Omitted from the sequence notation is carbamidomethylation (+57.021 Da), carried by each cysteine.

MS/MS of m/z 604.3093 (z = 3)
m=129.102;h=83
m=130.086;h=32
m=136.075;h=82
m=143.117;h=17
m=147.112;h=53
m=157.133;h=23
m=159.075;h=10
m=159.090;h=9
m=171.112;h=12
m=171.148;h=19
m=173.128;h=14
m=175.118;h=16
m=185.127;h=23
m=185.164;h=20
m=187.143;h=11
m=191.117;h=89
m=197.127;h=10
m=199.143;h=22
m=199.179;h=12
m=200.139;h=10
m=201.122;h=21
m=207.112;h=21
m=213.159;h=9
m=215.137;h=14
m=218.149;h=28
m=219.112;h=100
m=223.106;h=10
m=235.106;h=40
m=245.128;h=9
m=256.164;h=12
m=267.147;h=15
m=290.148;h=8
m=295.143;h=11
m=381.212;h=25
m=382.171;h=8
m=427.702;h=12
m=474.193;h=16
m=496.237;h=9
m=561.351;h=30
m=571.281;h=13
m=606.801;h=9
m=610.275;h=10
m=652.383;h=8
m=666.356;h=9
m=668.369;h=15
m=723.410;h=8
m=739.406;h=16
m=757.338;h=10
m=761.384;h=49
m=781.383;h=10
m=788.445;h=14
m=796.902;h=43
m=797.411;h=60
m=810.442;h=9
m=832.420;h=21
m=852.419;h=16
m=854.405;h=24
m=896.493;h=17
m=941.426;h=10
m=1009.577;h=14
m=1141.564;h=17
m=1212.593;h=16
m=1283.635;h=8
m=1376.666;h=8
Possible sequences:
- FAAPVREVSPFNDYAK (prob. 0.99)
Modified residues: none | Elemental formula: C84H123N21O24 | Theoretical neutral mass: 1809.9050 Da | Error: +0.6 ppm | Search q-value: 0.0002 | Order not fixed by the main ion series: P4-V8, P10-F11
Peak identities:
b2: 219.112
a2: 191.117
y1-H2O: 129.102
immonium Y: 136.075
y14++ iso1: 797.411
y1: 147.112
y13++: 761.384
y14++: 796.902
internal YA: 235.106
y1-NH3: 130.086
y2: 218.149
y3: 381.212
y7: 854.405
internal YA-CO: 207.112
y15++: 832.420
y2-NH3: 201.122
internal PFND: 474.193
internal PVREVS: 668.369
y7++: 427.702
y5: 610.275
y8: 941.426
internal PV: 197.127
y2-H2O: 200.139
y4: 496.237
internal PF: 245.128
b3: 290.148

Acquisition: The protease used was trypsin. Instrument and fragmentation method: Q Exactive Plus, HCD.